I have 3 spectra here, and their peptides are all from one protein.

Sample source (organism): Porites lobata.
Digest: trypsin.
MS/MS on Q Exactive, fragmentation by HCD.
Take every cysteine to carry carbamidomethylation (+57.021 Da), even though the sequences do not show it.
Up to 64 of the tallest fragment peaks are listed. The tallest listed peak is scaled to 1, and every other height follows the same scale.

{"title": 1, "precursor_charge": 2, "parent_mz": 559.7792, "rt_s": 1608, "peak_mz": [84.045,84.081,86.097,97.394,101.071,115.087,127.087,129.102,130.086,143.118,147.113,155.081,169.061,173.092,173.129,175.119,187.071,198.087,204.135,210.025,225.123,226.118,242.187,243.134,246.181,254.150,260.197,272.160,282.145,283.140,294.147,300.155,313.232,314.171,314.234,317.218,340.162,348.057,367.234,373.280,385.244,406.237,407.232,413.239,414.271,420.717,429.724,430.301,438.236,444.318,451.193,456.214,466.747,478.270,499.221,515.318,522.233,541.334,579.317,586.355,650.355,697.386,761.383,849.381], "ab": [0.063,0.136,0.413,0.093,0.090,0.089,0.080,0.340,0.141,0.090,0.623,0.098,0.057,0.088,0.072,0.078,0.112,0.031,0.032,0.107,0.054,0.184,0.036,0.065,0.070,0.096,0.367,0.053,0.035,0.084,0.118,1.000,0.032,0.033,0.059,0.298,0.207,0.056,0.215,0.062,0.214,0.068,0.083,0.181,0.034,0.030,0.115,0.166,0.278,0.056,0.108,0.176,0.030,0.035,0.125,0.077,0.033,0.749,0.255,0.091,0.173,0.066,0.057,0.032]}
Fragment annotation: 147.11 y1 +K | 294.15 y2 +M(+15.99) | 407.23 y3 +L | 478.27 y4 +A | 579.32 y5 +T | 650.36 y6 +A | 438.24 y8 2+ +PQ | 466.75 y9 2+ +G | 187.07 b2 +EG | 129.10 y1-H2O | 130.09 y1-NH3 | 414.27 y4-CH4SO | 515.32 y5-CH4SO | 586.36 y6-CH4SO | 761.38 y7-NH3 | 406.24 y8-CH4SO 2+ | 429.72 y8-NH3 2+ | 169.06 b2-H2O | 451.19 b5-H2O | 522.23 b6-H2O | 283.14 GPQ internal | 340.16 GGPQ internal | 84.05 Imm-E-H2O | 84.08 Imm-K-NH3 | 86.10 Imm-L/I | 101.07 Imm-Q
Proposed sequence: EGGPQATALM(+15.99)K
Assignment confidence: 0.99

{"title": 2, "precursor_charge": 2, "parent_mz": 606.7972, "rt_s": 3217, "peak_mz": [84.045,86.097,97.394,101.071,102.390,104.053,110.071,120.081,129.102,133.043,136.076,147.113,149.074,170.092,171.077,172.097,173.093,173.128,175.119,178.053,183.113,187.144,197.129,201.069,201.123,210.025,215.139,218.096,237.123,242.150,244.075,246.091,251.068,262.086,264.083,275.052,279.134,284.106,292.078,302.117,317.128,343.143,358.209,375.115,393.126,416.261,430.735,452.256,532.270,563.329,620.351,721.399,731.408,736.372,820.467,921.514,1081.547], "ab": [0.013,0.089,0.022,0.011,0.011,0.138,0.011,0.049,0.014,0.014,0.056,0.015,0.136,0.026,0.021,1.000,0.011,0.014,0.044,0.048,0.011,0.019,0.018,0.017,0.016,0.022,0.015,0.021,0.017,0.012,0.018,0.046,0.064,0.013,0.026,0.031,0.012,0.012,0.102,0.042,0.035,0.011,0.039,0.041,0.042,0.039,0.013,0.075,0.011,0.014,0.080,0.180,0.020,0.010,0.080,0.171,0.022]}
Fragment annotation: 175.12 y1 +R | 416.26 y4 +GAI | 563.33 y5 +F | 620.35 y6 +G | 721.40 y7 +T | 820.47 y8 +V | 921.51 y9 +T | 1081.55 y10 +C | 292.08 b2 +MC | 393.13 b3 +T | 452.26 y9-H2O 2+ | 532.27 y10-H2O 2+ | 375.12 b3-H2O | 264.08 a2 | 242.15 GAI internal | 86.10 Imm-L/I | 104.05 Imm-M | 120.08 Imm-F | 133.04 Imm-C(cam)
Proposed sequence: MCTVTGFGAIR
Assignment confidence: 0.99

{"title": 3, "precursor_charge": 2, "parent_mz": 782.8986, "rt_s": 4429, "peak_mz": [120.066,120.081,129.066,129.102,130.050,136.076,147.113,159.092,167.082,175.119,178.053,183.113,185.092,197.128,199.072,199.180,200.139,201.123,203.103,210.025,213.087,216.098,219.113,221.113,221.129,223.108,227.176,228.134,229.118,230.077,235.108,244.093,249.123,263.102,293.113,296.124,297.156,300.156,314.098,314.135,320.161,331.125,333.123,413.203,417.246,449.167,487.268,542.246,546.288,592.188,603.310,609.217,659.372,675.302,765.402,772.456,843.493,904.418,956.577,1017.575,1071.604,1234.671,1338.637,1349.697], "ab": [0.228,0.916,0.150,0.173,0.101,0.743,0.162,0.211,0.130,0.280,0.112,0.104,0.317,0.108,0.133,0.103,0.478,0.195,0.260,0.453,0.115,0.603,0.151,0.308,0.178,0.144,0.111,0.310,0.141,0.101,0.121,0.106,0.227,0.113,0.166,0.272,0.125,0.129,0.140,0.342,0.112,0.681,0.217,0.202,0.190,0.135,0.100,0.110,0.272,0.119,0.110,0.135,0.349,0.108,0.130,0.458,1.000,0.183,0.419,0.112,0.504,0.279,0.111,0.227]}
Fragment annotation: 175.12 y1 +R | 417.25 y3 +LE | 546.29 y4 +E | 659.37 y5 +L | 772.46 y6 +L | 843.49 y7 +A | 956.58 y8 +I | 1071.60 y9 +D | 1234.67 y10 +Y | 1349.70 y11 +D | 216.10 b2 +TN | 331.13 b3 +D | 609.22 b5 +YD | 199.07 b2-NH3 | 314.10 b3-NH3 | 592.19 b5-NH3 | 199.18 LL-CO internal | 201.12 DI-CO internal | 227.18 LL internal | 229.12 DI internal | 230.08 ND internal | 300.16 DIA internal | 136.08 Imm-Y
Proposed sequence: TNDYDIALLELER
Assignment confidence: 0.99

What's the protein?
Peptidase S1 domain-containing protein (PLOB_00020214, A0ABN8RFY5).

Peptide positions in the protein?
MCTVTGFGAIR (836-846), TNDYDIALLELER (1261-1273), EGGPQATALMK (1309-1319).

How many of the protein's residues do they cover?
Residue count: 35 covered of 1410 total (2%).